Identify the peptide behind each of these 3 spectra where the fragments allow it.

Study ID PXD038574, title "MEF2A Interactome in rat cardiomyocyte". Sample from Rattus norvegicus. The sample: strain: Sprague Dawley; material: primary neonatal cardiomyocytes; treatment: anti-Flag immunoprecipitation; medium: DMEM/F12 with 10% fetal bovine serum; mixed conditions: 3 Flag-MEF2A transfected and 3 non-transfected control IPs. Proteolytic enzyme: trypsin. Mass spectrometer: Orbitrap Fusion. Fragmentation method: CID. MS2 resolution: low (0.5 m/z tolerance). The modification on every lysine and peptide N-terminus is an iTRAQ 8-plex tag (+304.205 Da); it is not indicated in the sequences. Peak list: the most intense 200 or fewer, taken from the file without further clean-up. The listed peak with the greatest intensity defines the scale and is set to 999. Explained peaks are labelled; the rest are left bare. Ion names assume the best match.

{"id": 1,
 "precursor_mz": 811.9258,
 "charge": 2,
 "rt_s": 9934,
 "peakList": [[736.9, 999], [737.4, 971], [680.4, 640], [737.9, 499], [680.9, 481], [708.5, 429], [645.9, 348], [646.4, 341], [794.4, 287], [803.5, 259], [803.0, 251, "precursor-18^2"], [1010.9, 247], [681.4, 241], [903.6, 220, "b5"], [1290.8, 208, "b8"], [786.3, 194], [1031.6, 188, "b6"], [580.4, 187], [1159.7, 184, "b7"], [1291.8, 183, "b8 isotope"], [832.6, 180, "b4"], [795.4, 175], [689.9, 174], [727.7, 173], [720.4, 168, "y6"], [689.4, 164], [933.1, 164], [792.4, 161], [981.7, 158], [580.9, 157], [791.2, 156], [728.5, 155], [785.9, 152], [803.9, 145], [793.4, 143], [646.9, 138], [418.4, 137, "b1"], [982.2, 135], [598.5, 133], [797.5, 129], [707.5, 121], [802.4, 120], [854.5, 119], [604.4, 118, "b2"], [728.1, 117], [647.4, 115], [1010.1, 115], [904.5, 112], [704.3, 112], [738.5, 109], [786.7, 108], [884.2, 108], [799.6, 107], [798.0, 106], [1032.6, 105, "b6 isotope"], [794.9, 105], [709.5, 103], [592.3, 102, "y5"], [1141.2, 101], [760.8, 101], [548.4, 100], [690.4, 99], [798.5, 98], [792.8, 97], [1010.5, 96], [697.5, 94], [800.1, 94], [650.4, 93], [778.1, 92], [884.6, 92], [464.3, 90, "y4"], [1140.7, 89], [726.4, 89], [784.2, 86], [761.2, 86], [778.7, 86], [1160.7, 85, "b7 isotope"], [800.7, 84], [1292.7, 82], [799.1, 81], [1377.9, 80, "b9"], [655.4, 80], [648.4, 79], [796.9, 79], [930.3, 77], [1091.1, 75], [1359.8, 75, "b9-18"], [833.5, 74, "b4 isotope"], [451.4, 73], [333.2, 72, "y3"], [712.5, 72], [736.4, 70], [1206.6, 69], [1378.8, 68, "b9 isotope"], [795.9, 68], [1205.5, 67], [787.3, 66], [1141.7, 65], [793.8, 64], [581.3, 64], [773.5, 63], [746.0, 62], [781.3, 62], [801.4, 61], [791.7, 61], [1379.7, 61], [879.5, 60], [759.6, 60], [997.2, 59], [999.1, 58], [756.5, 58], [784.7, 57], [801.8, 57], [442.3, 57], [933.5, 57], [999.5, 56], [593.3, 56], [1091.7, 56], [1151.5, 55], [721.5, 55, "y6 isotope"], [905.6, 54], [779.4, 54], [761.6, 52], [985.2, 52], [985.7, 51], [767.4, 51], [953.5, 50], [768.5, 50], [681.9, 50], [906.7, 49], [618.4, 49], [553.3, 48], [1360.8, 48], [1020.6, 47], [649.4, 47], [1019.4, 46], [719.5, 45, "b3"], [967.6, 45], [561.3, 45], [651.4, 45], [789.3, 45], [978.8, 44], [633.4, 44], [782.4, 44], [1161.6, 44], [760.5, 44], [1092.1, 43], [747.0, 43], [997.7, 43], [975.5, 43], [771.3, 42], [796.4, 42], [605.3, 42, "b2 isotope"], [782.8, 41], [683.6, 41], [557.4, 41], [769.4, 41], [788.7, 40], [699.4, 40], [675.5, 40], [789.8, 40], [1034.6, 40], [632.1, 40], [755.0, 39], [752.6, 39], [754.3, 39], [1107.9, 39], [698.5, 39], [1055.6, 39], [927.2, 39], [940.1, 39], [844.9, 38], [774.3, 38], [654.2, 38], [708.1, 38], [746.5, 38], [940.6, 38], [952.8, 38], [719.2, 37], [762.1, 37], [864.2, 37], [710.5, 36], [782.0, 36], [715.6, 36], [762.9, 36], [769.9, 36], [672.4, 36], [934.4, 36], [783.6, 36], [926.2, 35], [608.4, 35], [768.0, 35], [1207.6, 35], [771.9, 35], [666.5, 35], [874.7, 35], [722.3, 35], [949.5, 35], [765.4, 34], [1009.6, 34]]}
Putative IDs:
#1 IWDLAQQMSLN, 90%

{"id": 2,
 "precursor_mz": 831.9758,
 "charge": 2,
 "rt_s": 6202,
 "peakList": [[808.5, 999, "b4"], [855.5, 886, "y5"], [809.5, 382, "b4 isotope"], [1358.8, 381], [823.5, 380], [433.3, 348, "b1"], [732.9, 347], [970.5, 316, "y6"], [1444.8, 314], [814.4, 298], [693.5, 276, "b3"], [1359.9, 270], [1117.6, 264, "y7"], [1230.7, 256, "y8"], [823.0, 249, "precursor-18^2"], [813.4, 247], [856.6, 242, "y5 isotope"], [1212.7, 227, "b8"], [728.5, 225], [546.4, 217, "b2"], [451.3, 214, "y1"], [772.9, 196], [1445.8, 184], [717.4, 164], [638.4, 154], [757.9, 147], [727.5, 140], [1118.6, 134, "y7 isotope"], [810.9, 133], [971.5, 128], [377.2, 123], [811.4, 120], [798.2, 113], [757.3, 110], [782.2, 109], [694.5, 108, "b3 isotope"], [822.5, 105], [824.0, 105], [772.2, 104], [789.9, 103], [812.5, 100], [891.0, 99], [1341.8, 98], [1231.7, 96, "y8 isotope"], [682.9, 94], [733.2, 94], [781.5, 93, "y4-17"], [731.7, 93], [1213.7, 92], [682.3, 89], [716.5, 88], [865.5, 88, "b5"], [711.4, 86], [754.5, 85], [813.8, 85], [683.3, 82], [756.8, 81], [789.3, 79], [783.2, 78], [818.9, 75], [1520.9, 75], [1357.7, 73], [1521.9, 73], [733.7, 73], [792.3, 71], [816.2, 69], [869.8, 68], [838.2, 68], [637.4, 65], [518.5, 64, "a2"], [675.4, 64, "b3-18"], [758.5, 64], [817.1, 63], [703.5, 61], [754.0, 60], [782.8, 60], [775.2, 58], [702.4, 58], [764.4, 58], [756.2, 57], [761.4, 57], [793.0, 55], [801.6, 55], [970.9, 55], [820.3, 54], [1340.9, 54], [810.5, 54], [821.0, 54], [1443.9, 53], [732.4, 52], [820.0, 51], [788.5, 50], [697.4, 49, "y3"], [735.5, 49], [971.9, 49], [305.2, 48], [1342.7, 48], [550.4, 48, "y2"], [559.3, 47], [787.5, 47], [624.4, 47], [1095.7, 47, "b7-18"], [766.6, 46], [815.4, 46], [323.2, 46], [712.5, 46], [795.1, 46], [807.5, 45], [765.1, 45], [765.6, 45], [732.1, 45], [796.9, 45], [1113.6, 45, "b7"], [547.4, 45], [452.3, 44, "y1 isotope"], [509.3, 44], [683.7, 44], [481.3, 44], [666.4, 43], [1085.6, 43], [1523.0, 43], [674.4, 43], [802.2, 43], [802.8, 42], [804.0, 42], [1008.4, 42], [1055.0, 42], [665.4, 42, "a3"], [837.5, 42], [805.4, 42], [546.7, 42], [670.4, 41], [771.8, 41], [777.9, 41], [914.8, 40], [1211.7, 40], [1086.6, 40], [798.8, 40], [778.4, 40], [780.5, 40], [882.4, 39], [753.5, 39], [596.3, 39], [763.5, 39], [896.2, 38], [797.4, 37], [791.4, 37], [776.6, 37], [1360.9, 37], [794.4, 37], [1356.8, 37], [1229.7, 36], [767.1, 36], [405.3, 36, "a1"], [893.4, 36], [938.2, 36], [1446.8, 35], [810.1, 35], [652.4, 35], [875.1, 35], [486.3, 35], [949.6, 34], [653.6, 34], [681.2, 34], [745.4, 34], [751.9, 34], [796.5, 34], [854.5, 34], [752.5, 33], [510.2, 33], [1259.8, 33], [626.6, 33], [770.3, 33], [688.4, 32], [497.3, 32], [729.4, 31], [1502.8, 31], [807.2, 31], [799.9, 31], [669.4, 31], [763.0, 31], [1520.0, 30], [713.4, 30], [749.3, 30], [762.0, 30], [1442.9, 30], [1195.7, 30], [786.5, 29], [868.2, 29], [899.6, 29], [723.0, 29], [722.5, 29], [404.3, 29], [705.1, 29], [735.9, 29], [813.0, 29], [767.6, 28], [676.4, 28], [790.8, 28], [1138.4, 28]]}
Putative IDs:
#1 QIFN(deam)GTFVK, 99%

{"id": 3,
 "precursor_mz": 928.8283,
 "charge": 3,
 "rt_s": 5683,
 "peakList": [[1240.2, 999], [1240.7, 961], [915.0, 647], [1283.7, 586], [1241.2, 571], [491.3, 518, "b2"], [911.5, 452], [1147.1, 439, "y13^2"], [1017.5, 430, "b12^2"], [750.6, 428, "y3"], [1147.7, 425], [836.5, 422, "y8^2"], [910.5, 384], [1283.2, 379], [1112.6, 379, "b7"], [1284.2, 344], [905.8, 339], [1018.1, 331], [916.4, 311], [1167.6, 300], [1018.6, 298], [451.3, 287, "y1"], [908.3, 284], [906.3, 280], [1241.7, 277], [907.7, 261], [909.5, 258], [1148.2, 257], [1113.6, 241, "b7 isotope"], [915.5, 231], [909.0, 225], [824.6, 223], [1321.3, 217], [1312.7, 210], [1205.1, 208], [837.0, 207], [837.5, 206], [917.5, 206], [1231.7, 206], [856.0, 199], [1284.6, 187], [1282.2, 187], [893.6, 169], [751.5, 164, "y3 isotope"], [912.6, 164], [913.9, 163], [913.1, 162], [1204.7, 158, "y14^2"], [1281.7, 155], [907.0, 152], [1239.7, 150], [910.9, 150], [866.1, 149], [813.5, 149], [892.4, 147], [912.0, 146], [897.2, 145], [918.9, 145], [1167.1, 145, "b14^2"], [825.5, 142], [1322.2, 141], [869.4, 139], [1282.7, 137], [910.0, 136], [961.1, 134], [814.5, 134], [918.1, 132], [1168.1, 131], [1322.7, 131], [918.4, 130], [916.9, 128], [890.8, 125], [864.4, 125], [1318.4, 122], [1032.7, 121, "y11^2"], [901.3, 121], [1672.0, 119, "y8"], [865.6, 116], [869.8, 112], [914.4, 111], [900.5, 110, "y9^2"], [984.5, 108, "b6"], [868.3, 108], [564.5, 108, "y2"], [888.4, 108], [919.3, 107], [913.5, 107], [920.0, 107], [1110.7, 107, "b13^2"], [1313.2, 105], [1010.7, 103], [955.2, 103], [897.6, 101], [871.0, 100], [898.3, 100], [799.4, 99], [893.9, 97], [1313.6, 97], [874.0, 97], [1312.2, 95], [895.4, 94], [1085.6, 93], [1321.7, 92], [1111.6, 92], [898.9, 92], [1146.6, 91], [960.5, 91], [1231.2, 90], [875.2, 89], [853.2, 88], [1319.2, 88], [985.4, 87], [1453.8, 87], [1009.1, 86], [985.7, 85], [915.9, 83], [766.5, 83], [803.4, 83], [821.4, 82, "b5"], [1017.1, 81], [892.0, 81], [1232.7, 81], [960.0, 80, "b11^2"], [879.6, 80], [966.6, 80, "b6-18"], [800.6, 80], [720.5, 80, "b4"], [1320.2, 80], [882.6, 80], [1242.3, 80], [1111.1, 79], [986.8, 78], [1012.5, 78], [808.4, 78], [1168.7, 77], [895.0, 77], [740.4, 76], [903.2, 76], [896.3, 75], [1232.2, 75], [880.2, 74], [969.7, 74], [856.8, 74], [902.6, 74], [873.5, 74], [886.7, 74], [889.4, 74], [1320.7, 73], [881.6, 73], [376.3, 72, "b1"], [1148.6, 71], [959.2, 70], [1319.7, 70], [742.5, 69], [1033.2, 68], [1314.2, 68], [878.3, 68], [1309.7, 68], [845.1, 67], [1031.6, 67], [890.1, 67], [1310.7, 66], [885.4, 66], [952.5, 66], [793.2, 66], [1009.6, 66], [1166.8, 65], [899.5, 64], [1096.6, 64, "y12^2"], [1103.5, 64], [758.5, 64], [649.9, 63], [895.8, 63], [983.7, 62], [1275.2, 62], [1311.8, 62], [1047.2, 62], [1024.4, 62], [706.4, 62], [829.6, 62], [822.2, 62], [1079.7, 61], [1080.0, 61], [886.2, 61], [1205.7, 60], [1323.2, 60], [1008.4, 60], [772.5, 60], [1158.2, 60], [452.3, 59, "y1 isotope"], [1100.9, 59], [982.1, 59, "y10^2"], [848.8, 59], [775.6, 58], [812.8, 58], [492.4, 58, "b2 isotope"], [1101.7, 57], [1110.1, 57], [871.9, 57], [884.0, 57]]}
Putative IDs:
#1 ADTQTYQPYNKDWIK with an M+1 precursor, 80%